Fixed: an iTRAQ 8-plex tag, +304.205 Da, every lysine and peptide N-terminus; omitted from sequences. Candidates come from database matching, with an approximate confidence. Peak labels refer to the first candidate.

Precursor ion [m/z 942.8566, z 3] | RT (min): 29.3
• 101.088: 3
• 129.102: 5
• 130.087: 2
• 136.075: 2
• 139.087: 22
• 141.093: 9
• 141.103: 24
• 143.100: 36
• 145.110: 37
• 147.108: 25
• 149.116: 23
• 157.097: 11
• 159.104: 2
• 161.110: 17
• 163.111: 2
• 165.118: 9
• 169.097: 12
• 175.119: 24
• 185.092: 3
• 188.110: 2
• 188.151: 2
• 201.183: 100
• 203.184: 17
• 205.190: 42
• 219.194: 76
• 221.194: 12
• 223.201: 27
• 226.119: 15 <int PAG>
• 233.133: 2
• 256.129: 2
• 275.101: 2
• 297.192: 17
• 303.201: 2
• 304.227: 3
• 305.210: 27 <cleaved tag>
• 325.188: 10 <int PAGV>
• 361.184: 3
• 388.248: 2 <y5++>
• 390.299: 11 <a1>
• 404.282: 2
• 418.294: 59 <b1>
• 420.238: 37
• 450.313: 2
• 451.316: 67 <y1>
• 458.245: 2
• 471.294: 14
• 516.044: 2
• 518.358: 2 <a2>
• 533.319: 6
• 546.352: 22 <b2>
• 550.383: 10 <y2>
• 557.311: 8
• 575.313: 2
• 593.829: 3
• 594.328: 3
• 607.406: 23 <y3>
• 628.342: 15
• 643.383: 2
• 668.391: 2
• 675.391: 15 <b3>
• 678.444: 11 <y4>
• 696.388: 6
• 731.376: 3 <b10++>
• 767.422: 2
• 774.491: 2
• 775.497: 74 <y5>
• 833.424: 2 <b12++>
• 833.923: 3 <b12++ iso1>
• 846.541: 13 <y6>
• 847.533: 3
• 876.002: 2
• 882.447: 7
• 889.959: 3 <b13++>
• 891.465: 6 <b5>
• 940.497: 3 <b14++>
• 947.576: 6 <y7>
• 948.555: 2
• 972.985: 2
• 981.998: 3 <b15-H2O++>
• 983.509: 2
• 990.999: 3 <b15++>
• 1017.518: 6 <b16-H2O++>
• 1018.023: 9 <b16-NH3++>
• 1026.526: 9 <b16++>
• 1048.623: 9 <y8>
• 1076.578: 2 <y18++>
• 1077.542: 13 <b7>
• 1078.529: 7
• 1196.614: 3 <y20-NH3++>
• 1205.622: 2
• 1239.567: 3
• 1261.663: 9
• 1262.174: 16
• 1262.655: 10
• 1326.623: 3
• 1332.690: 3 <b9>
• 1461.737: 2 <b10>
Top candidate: LQESEADRVEGFITTAPAGVK (99%)
PTMs: only the fixed ones
Theoretical neutral mass: 2825.5384 Da
Precursor error: +3.4 ppm
Intensity explained: 37%
Bonds covered: 16 of 20
Source protein: Translationally-controlled tumor protein homolog (A0A3Q1GIS5)
Location: 101-121
Species: Acanthochromis polyacanthus
Precursor neutral mass: 2825.548 Da

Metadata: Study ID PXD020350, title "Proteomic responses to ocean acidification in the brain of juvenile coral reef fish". The sample under study is from Acanthochromis polyacanthus. Recorded for this sample: material: whole brain; time: juvenile, 5 weeks old; extract: protein, tryptic peptides, SCX fractionated; mixed channels: control and elevated CO2 (short-term, long-term, inter-generational) for sensitive and tolerant parental phenotypes. The proteins had been digested by trypsin. Spectrometer: Q Exactive HF.